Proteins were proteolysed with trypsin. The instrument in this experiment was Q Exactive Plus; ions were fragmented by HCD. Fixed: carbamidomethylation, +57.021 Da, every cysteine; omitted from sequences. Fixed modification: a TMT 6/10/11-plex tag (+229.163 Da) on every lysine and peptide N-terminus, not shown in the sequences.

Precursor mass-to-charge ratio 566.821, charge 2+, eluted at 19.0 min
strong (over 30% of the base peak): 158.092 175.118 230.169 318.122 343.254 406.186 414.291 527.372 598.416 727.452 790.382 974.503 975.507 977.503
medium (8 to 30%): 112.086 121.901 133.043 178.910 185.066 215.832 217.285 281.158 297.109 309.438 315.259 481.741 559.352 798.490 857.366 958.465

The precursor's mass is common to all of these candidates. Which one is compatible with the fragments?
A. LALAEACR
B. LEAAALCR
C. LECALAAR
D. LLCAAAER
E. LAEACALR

Choose A, LALAEACR. The b and y ion matches total 9 for A, 4 for B, 3 for C, 3 for D and 4 for E.

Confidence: confident
Ions assigned: intact tag (230.169), y1 (175.118), b5 (727.452), y7 (790.382), y3 (406.186), b3 (527.372), b1 (343.254), b2 (414.291), y1-NH3 (158.092), b4 (598.416), y2-NH3 (318.122), a1 (315.259), b6 (798.490), immonium C(cam) (133.043), immonium R-NH3 (112.086)